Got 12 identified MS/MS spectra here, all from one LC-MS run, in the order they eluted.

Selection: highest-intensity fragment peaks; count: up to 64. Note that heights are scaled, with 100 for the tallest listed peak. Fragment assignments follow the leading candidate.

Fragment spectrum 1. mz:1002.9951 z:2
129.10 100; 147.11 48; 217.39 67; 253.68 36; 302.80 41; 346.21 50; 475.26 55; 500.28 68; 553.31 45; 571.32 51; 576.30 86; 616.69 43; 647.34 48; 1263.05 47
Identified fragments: 147.11 = y1, 346.21 = y3, 475.26 = y4, 576.30 = y5, 647.34 = y6, 500.28 = b5, 571.32 = b6, 129.10 = y1-H2O, 553.31 = b6-H2O
Leading candidate: KGEGKATEQATEQATEQAK [0.90]
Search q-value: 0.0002; Protein match: Glutathione peroxidase (ALT_1573, A0AAN5YS62)

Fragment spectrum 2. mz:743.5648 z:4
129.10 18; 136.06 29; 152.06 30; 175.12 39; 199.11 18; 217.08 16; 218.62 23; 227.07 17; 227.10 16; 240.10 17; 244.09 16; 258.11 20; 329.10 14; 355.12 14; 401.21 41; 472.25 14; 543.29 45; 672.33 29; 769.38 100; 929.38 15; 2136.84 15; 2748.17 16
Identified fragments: 175.12 = y1, 401.21 = y3, 472.25 = y4, 543.29 = y5, 672.33 = y6, 769.38 = y7, 258.11 = b2, 240.10 = b2-H2O, 199.11 = internal-PE-CO, 217.08 = internal-SE, 227.10 = internal-PE, 244.09 = internal-QD
Leading candidate: QEQEREQGSEQEEQDEQDPEAAPER [0.90]
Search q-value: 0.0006

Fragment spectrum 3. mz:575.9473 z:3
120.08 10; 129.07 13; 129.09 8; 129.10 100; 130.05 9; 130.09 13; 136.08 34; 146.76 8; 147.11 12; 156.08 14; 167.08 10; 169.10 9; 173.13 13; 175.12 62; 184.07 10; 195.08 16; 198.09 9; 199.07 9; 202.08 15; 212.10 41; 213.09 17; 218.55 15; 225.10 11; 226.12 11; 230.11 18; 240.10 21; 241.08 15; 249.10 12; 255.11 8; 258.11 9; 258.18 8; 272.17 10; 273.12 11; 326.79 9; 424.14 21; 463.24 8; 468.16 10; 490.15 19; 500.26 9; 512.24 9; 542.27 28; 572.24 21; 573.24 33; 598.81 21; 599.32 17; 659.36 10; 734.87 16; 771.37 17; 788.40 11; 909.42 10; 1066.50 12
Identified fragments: 175.12 = y1, 659.36 = y6, 788.40 = y7, 463.24 = y8^2, 542.27 = y10^2, 598.81 = y11^2, 734.87 = y14^2, 258.11 = b2, 500.26 = y4-NH3, 771.37 = y7-NH3, 1066.50 = y10-NH3, 240.10 = b2-H2O, 241.08 = b2-NH3, 230.11 = a2, 255.11 = internal-NSA-H2O, 273.12 = internal-NSA
Leading candidate: QENSAISAHEAAGRER [0.90]
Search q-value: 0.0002

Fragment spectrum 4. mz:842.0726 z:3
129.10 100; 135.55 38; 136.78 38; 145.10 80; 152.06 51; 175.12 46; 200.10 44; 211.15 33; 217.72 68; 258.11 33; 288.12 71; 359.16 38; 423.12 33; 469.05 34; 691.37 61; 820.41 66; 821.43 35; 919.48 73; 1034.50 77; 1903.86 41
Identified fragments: 175.12 = y1, 691.37 = y6, 820.41 = y7, 919.48 = y8, 1034.50 = y9, 288.12 = b3, 359.16 = b4, 1903.86 = b19-NH3, 145.10 = a2, 200.10 = internal-AQ, 258.11 = internal-ADA
Leading candidate: TADAQAQKEASSSSKDVESTSIQR [0.90]
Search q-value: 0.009

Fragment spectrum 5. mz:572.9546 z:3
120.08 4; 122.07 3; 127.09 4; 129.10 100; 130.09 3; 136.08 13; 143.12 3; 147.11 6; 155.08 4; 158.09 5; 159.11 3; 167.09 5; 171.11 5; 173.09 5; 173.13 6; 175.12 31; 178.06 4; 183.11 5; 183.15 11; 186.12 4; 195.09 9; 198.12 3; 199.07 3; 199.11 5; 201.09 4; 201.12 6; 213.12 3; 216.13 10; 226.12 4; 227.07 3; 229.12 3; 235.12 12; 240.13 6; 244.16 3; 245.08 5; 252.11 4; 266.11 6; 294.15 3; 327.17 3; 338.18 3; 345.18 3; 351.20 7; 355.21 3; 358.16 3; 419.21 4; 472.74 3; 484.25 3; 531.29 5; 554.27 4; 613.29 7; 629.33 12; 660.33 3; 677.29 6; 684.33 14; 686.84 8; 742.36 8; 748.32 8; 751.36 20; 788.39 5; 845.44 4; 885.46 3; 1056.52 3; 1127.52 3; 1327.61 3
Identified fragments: 175.12 = y1, 531.29 = y4, 660.33 = y5, 788.39 = y6, 472.74 = y7^2, 629.33 = y10^2, 686.84 = y11^2, 751.36 = y12^2, 216.13 = b2, 345.18 = b3, 173.09 = b3^2, 158.09 = y1-NH3, 1056.52 = y8-NH3, 742.36 = y12-H2O^2, 198.12 = b2-H2O, 199.11 = b2-NH3, 327.17 = b3-H2O, 358.16 = internal-EDL
Leading candidate: SKEDLAERQENLER [0.99]
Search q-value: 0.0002; Protein match: Pre-mRNA branch site protein p14 (ABL_08777, A0A124BYN6)

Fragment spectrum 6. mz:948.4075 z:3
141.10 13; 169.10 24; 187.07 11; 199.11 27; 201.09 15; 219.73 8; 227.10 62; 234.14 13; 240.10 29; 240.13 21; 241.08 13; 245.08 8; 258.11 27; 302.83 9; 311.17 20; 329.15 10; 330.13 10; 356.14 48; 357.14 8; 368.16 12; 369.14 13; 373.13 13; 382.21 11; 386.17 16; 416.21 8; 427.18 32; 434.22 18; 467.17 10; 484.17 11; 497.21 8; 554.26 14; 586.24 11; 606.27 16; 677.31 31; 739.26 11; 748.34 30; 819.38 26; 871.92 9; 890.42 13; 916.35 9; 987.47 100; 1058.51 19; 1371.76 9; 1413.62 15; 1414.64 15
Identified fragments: 234.14 = y2, 434.22 = y4, 606.27 = y6, 677.31 = y7, 748.34 = y8, 819.38 = y9, 890.42 = y10, 987.47 = y11, 1058.51 = y12, 386.17 = b4, 916.35 = b10, 240.10 = b3-NH3, 368.16 = b4-H2O, 369.14 = b4-NH3, 484.17 = b5-NH3, 141.10 = internal-AP-CO, 169.10 = internal-AP, 187.07 = internal-GE, 199.11 = internal-PE-CO, 201.09 = internal-AE, 227.10 = internal-PE, 240.13 = internal-APA, 245.08 = internal-ED, 258.11 = internal-EQ, 311.17 = internal-APAA, 329.15 = internal-AEQ, 330.13 = internal-EEA, 356.14 = internal-PEE, 373.13 = internal-AGED, 382.21 = internal-PAAAA, 427.18 = internal-PEEA
Leading candidate: QAGEDESGAAEQEQPEEAPAAAAGDEASK [0.90]
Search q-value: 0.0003

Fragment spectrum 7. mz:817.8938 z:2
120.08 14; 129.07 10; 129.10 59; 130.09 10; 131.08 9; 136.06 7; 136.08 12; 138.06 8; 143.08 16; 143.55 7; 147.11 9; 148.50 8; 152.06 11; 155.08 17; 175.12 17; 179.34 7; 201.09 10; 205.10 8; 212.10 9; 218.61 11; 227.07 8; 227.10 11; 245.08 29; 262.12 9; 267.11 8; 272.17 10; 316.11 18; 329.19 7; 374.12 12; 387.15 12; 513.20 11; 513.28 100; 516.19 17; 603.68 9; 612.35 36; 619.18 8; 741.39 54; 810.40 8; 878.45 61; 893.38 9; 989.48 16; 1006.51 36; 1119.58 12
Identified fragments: 175.12 = y1, 272.17 = y2, 329.19 = y3, 513.28 = y5, 612.35 = y6, 741.39 = y7, 878.45 = y8, 1006.51 = y9, 1119.58 = y10, 143.08 = b2, 387.15 = b4, 516.19 = b5, 989.48 = y9-NH3, 155.08 = internal-GP, 201.09 = internal-AE, 227.07 = internal-ED-H2O, 245.08 = internal-ED, 267.11 = internal-HE, 316.11 = internal-AED, 374.12 = internal-EDE
Leading candidate: AAEDEIQHEVPSGPR [0.99]
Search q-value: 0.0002

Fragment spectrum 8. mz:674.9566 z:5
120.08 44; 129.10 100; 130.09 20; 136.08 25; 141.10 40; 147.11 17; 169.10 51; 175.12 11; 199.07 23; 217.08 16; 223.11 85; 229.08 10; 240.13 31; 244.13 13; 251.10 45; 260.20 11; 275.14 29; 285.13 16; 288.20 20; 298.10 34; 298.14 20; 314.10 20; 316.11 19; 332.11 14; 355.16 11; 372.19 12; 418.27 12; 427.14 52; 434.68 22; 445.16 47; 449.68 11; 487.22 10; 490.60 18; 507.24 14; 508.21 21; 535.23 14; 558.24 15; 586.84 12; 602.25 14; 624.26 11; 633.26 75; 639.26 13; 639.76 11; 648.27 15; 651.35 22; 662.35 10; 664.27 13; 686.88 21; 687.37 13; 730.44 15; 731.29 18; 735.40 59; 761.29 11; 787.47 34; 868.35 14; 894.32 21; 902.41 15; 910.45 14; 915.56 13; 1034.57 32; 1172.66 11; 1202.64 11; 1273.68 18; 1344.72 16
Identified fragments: 147.11 = y1, 260.20 = y2, 418.27 = y4, 730.44 = y7, 787.47 = y8, 915.56 = y9, 1172.66 = y12, 586.84 = y12^2, 651.35 = y13^2, 686.88 = y14^2, 735.40 = y15^2, 490.60 = y15^3, 229.08 = b2, 316.11 = b3, 445.16 = b4, 558.24 = b5, 910.45 = b8, 129.10 = y1-H2O, 130.09 = y1-NH3, 298.10 = b3-H2O, 427.14 = b4-H2O, 240.13 = internal-PAA, 298.14 = internal-PAE, 314.10 = internal-DSE-H2O, 332.11 = internal-DSE, 355.16 = internal-PAEG
Leading candidate: (+42.01)-ADSELPVRPKPEETPAAAPAEGAEKGPSKSALK [0.90]
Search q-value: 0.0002

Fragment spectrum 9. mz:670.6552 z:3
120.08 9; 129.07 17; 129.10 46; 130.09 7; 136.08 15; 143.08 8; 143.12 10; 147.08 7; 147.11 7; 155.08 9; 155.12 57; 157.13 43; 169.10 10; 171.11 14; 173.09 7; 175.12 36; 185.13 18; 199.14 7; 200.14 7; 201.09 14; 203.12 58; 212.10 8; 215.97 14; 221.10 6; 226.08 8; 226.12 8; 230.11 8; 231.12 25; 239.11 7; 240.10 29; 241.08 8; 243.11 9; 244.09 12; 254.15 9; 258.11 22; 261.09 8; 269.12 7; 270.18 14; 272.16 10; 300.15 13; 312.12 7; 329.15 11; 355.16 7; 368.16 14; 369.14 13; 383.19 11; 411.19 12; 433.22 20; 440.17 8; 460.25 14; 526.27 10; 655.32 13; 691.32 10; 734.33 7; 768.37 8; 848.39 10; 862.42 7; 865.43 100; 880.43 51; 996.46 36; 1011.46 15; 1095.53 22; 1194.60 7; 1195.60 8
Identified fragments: 175.12 = y1, 460.25 = y4, 768.37 = y7, 865.43 = y8, 433.22 = y8^2, 996.46 = y9, 1095.53 = y10, 1194.60 = y11, 231.12 = b2, 848.39 = y8-NH3, 203.12 = a2, 269.12 = internal-PGN, 270.18 = internal-AVV, 300.15 = internal-EAV, 329.15 = internal-QEA, 1195.60 = y11 13C
Leading candidate: VMEQQEAVVMPGNHAVDR [0.90]
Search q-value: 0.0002

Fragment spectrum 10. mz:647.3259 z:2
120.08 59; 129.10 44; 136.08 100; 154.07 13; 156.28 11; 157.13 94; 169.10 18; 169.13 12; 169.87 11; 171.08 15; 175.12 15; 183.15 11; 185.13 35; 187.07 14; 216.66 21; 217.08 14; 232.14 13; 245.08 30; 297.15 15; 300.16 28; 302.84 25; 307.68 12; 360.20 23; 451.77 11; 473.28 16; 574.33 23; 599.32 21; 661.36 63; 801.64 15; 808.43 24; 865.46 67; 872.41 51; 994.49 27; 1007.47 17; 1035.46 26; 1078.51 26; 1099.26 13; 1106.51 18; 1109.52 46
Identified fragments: 175.12 = y1, 232.14 = y2, 360.20 = y3, 473.28 = y4, 574.33 = y5, 661.36 = y6, 808.43 = y7, 865.46 = y8, 994.49 = y9, 1109.52 = y10, 185.13 = b2, 300.16 = b3, 157.13 = a2, 187.07 = internal-EG, 217.08 = internal-DE-CO, 245.08 = internal-DE, 120.08 = imm. F
Leading candidate: ALDEGFSTLQGR [0.99]
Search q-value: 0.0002

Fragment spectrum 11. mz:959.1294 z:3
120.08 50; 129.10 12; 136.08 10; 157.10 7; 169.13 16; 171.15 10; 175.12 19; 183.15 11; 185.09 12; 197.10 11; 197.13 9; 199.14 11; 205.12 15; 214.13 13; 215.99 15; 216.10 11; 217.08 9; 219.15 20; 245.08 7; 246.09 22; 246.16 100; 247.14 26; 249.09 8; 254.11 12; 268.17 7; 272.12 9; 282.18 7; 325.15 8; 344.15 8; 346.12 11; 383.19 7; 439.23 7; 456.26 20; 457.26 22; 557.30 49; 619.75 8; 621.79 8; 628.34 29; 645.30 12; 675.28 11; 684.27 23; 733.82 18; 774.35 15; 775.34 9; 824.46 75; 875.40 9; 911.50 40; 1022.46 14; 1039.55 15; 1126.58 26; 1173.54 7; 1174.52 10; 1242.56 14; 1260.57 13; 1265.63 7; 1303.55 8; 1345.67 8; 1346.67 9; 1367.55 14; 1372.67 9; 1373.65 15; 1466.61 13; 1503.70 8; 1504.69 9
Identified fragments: 175.12 = y1, 246.16 = y2, 557.30 = y5, 628.34 = y6, 824.46 = y8, 911.50 = y9, 456.26 = y9^2, 1039.55 = y10, 1126.58 = y11, 1173.54 = b12, 1260.57 = b13, 1373.65 = b14, 1504.69 = b15, 875.40 = b17^2, 344.15 = y3-NH3, 325.15 = b4-H2O, 1242.56 = b13-H2O, 621.79 = b13-H2O^2, 1345.67 = a14, 157.10 = internal-SP-CO, 169.13 = internal-PV-CO, 185.09 = internal-SP, 197.13 = internal-PV, 216.10 = internal-SQ, 246.09 = internal-MN, 268.17 = internal-PVA, 383.19 = internal-APVD, 1346.67 = a14 13C
Leading candidate: IGDGATRENSTASIMNMSQSPVAPVDAR [0.90]
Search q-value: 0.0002

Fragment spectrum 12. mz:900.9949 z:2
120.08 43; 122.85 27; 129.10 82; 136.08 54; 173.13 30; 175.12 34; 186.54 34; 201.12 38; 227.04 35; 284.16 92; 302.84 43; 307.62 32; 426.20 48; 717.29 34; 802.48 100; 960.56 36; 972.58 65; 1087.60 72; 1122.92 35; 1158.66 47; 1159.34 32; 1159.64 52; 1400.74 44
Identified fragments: 175.12 = y1, 802.48 = y8, 972.58 = y10, 1087.60 = y11, 1158.66 = y12, 1400.74 = y14, 201.12 = b2, 284.16 = b3-H2O, 173.13 = a2
Leading candidate: LSTVNQADAVGLLTVGSR [0.90]
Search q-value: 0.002

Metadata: Recorded for this sample: material: conidial surface peptides (trypsin shaving); medium: potato dextrose agar. The digestion used trypsin. Analysis was carried out on Q Exactive HF.